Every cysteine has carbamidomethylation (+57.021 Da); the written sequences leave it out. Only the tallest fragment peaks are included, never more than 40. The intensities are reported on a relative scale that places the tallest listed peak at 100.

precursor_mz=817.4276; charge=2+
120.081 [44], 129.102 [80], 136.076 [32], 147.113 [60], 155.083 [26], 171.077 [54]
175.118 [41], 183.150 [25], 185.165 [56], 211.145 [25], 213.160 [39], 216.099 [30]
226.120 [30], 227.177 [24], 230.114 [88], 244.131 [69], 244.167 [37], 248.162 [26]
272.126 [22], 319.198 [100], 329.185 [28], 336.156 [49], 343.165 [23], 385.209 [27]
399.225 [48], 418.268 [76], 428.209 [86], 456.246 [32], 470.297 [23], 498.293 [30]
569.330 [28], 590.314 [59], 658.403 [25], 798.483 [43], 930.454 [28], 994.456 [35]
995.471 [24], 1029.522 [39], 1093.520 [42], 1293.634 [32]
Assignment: LVQSLVNLM(ox)DSSSPK
Match confidence: strong, 90%
PTMs: oxidation on M9
Formula: C69H120N18O25S
Calculated mass: 1632.8393 Da
Error: +0.8 ppm
Precursor neutral mass: 1632.841 Da
Residues the ladder does not order: L1-V2, S4-L5, N7-S13
Peak assignments:
  129.102 y1-H2O+
  147.113 y1+
  185.165 a2+
  213.160 b2+
  244.167 y2+
  930.454 y9-CH4SO+
  994.456 y9+
  1029.522 y10-CH4SO+
  1093.520 y10+
  1293.634 y12+

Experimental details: Species sampled: Sporothrix sp. Protein cleavage by trypsin. Instrument: Orbitrap Exploris 480 (fragmentation by HCD).